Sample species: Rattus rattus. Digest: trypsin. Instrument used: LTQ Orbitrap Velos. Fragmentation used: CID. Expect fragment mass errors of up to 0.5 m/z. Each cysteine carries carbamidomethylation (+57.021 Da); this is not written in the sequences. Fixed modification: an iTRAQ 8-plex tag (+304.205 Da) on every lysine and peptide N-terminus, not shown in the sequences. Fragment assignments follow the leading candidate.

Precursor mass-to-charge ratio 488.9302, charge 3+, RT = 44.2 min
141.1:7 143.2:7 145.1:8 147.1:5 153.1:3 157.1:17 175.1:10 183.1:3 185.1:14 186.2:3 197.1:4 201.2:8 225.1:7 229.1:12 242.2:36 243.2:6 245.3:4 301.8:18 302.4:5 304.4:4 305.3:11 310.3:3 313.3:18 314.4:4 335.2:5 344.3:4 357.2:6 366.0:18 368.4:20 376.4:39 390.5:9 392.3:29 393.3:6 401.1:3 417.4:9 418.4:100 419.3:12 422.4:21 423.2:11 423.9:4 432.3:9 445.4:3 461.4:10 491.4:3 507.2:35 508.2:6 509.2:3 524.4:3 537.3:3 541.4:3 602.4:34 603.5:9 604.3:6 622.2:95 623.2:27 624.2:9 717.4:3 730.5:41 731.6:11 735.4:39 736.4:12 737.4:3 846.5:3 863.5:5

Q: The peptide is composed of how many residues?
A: Length: 10 residues.

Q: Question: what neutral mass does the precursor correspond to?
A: 1463.769 Da, found by subtracting 1.00728 from the m/z and multiplying the difference by 3.

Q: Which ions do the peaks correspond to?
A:
175.1,y(1) +R
335.2,y(2) +C
392.3,y(3) +G
507.2,y(4) +D
622.2,y(5) +D
735.4,y(6) +L
368.4,y(6)++
863.5,y(7) +Q
432.3,y(7)++
524.4,y(9)++ +AL
418.4,b(1) +I
602.4,b(3) +AL
301.8,b(3)++
730.5,b(4) +Q
422.4,b(5)++ +L
157.1,y(1)-H2O
717.4,y(6)-H2O
461.4,a(2)
393.3,y(3) M+1
419.3,b(1) M+1
508.2,y(4) M+1
603.5,b(3) M+1
623.2,y(5) M+1
731.6,b(4) M+1
736.4,y(6) M+1

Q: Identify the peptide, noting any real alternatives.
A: {"IALQLDDGCR": 0.99}